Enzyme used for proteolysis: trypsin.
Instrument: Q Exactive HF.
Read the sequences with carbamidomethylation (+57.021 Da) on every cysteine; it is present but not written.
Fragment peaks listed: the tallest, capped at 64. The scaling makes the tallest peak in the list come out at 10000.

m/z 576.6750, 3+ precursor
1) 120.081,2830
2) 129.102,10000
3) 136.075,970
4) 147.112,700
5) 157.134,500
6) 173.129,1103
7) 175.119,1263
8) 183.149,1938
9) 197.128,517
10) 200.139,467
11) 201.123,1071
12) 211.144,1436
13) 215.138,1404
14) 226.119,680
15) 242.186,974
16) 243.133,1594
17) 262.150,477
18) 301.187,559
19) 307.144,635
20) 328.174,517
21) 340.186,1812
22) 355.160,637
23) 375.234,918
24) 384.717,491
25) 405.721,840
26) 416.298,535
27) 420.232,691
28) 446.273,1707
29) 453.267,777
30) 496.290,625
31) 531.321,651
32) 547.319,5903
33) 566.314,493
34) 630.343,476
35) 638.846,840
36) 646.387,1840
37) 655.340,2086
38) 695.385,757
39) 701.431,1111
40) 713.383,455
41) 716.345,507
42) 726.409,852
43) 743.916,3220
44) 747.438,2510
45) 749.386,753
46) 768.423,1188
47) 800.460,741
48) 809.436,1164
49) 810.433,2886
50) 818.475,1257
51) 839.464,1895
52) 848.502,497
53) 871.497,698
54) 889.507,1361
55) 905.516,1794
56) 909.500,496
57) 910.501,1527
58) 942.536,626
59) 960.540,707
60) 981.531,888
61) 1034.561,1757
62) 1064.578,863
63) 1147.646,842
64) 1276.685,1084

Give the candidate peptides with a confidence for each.
  IKPLEIEGFGIDKLR, probability 98%

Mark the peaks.
120.081 (immonium F), 175.119 (y1), 200.139 (y3-NH3^2), 242.186 (b2), 340.186 (internal-PLE), 416.298 (y3), 453.267 (y8^2), 531.321 (y4), 630.343 (y11-NH3^2), 638.846 (y11^2), 695.385 (y12^2), 701.431 (y6), 743.916 (y13^2), 848.502 (y7), 905.516 (y8), 1034.561 (y9), 1147.646 (y10), 1276.685 (y11)
Likely interfering peptide: KATPQEIAAATVTALSR, charge 3, m/z 576.66; its peaks: 262.150 (y2), 301.187 (b3), 375.234 (y3), 446.273 (y4), 547.319 (y5), 646.387 (y6), 655.340 (b6), 747.438 (y7), 768.423 (b7), 818.475 (y8), 839.464 (b8), 889.507 (y9), 910.501 (b9), 960.540 (y10), 981.531 (b10)